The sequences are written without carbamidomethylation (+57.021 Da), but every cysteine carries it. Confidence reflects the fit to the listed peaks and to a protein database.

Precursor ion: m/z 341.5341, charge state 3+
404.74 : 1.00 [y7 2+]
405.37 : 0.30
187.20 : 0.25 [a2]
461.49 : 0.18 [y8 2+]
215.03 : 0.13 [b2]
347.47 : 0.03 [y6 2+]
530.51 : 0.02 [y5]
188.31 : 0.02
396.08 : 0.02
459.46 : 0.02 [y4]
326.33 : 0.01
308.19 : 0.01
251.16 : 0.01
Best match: TLDYAALKK - near certain
Modified residues: none | Formula: C47H79N11O14 | Neutral mass: 1021.580 Da

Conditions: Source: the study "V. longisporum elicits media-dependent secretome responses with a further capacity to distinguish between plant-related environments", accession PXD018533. The material is from Verticillium longisporum. The sample: strain: Vl43; material: culture supernatant (exoproteome); medium: simulated xylem medium; time: 4 days in test medium after 4 days pre-culture. Proteins were cut into peptides with trypsin. Instrument: LTQ Orbitrap Velos; fragmentation: CID. MS2 resolution: low (0.5 m/z tolerance).